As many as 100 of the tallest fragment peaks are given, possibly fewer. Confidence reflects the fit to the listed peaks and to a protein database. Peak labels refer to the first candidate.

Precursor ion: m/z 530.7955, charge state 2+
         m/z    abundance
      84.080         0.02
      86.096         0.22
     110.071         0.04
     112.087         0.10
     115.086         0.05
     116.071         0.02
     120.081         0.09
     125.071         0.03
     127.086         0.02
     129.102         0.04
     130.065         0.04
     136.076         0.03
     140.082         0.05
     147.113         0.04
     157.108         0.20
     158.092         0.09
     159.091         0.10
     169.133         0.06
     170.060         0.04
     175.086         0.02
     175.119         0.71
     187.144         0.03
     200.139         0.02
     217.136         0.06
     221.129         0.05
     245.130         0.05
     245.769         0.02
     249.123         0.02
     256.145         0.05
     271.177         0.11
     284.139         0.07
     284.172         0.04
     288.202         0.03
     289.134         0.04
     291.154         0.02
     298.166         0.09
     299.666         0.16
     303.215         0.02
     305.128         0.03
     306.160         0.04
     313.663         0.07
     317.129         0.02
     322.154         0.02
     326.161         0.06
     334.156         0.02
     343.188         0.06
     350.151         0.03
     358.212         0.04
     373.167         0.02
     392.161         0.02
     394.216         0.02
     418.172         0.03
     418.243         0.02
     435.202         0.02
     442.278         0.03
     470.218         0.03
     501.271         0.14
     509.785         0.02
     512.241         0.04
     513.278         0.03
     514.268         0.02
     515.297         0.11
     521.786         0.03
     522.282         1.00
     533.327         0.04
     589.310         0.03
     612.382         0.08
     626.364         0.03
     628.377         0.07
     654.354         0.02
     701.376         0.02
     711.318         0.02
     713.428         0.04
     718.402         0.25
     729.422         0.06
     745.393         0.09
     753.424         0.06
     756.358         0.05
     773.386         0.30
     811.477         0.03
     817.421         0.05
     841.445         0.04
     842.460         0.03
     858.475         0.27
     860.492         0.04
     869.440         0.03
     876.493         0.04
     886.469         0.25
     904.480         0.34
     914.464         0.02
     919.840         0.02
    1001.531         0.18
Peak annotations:
imm L/I	86.096
imm R-NH3	112.087
imm F	120.081
y1-H2O	157.108
y1-NH3	158.092
imm W	159.091
y1	175.119
internal PF	245.130
internal WP-CO	256.145
y2-NH3	271.177
internal WP	284.139
y2	288.202
b4^2+	313.663
b2-NH3	326.161
b2	343.188
internal PFL	358.212
internal WW	373.167
y3-NH3	418.243
internal WWP	470.218
a3	501.271
b3-NH3	512.241
y4-NH3	515.297
parent-H2O^2+	521.786
parent-NH3^2+	522.282
y5-NH3	701.376
y5	718.402
a5	745.393
b5-NH3	756.358
b5	773.386
a6	858.475
b6-NH3	869.440
b6	886.469
y6	904.480
Top candidate: RWWPFLR
ID confidence: probable
Competing matches: none close
PTMs: none | Elemental formula: C54H73N15O8 | Precursor mass error: -0.2 ppm | Intensity explained: 68% | Cleavages seen: 5 of 6 | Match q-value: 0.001 | Neutral mass: 1059.576 Da | Order taken from the database: W3-P4

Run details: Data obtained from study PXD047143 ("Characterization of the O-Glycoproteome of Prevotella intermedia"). Taxonomy: Prevotella intermedia ATCC 25611 = DSM 20706. The sample: strain: ATCC 25611. Protein cleavage by trypsin. What were the spectra measured on? Orbitrap Fusion Lumos.